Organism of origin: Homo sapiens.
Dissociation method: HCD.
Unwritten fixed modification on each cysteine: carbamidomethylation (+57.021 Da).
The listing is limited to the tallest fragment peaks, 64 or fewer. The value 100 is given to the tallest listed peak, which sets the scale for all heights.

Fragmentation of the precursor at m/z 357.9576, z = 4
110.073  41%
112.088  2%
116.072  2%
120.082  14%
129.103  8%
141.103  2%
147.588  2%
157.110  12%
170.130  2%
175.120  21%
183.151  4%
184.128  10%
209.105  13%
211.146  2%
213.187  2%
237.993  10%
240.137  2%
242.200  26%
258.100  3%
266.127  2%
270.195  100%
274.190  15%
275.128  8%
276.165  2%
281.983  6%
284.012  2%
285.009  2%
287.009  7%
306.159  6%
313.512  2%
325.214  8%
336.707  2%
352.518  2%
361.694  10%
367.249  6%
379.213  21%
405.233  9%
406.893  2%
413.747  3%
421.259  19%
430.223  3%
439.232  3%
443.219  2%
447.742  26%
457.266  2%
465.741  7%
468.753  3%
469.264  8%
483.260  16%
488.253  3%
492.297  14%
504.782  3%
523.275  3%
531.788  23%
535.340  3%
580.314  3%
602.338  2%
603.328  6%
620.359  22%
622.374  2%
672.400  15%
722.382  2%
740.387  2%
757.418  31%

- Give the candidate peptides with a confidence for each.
  RLPPAHHQAFVR 99%

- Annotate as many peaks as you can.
  110.073 → imm(H)
112.088 → imm(R-NH3)
120.082 → imm(F)
157.110 → y1-H2O
175.120 → y1
183.151 → internal-LP-CO
184.128 → b3++
209.105 → internal-AH
211.146 → internal-LP
242.200 → a2
266.127 → internal-HQ
270.195 → b2
274.190 → y2
275.128 → internal-HH
306.159 → internal-PAH
336.707 → b6++
367.249 → b3
379.213 → y6++
405.233 → b7++
421.259 → y3
439.232 → y7-NH3++
443.219 → internal-PAHH
447.742 → y7++
469.264 → b8++
483.260 → y8++
492.297 → y4
504.782 → b9++
523.275 → y9-NH3++
531.788 → y9++
535.340 → b5
580.314 → y10++
603.328 → y5-NH3
620.359 → y5
672.400 → b6
740.387 → y6-NH3
757.418 → y6